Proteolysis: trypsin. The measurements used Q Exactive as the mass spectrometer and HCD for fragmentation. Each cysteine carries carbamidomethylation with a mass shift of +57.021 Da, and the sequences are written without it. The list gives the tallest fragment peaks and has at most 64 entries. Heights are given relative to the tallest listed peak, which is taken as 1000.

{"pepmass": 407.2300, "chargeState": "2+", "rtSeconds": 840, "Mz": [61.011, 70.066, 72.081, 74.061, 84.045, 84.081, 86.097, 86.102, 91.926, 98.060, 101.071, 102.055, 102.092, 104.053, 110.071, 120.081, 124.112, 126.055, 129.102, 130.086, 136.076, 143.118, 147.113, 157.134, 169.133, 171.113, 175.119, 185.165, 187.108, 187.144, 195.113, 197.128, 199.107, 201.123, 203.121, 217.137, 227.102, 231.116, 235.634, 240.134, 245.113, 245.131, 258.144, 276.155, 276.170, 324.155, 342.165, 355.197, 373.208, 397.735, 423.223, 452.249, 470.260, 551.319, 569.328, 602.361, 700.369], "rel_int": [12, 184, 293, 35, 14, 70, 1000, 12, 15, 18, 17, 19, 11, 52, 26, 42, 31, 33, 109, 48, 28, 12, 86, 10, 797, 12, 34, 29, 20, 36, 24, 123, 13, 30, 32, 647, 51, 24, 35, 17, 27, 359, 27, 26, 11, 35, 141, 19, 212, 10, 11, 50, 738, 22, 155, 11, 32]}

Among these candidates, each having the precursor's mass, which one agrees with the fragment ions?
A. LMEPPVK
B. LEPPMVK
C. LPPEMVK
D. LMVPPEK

D
How many b and y ions match? 4 for A, 2 for B, 2 for C and 8 for D.

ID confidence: 99%
What each peak is: [(70.066, "imm(P)"), (72.081, "imm(V)"), (84.045, "imm(E-H2O)"), (84.081, "imm(K-NH3)"), (86.097, "imm(L/I)"), (102.055, "imm(E)"), (104.053, "imm(M)"), (129.102, "y1-H2O"), (130.086, "y1-NH3"), (147.113, "y1"), (169.133, "int VP-CO"), (195.113, "int PP"), (197.128, "int VP"), (199.107, "int PE-CO"), (203.121, "int MV-CO"), (217.137, "a2"), (227.102, "int PE"), (231.116, "int MV"), (235.634, "y4^2"), (245.131, "b2"), (258.144, "y2-H2O"), (276.155, "y2"), (324.155, "int PPE"), (355.197, "y3-H2O"), (373.208, "y3"), (423.223, "int VPPE"), (452.249, "y4-H2O"), (470.260, "y4"), (551.319, "y5-H2O"), (569.328, "y5"), (700.369, "y6")]